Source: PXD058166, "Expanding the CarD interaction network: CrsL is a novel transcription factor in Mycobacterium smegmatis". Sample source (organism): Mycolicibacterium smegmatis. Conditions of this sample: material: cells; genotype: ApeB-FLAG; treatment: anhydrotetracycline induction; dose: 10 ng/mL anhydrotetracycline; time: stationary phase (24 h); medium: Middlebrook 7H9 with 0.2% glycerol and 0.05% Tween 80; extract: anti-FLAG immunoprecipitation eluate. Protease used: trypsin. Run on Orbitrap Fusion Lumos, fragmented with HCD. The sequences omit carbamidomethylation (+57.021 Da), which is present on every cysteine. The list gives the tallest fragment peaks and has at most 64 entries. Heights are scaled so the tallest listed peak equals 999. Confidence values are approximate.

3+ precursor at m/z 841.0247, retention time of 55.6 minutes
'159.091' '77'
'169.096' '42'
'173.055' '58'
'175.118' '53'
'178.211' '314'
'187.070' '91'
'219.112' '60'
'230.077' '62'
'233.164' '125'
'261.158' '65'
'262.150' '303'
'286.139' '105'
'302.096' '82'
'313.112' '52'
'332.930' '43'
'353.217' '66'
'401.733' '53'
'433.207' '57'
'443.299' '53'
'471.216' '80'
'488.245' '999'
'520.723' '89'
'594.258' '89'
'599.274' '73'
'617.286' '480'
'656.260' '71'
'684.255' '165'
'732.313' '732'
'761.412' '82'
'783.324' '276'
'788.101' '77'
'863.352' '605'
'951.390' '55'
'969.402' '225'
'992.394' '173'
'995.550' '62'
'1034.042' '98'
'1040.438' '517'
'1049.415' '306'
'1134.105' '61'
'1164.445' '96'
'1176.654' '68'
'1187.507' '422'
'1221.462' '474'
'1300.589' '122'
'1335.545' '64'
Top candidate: DTSDQHVWAFLGDGEMDEPESR - 0.99
PTMs: none; Formula: C106H153N29O41S; Calculated mass: 2520.0499 Da; Backbone bonds with an ion: 15 of 21; Protein: Pyruvate dehydrogenase E1 component (aceE, A0R0B0); Protein's organism: Mycolicibacterium smegmatis; Observed mass: 2520.052 Da; Stretches of unproven order: D1-H6, P19-E20
Marked peaks: 159.091 imm. W, 173.055 int GD, 175.118 y(1), 187.070 int GE, 219.112 int AF, 230.077 int GDG, 233.164 int FL-CO, 261.158 int FL, 262.150 y(2), 286.139 int LGD, 302.096 int DGE, 433.207 int FLGD, 471.216 y(4)-NH3, 488.245 y(4), 520.723 b(9)²⁺, 594.258 b(10)²⁺, 599.274 y(5)-H2O, 617.286 y(5), 656.260 a(6), 684.255 b(6), 732.313 y(6), 783.324 b(7), 863.352 y(7), 951.390 b(8)-H2O, 969.402 b(8), 992.394 y(8), 1040.438 b(9), 1049.415 y(9), 1164.445 y(10), 1187.507 b(10), 1221.462 y(11), 1300.589 b(11)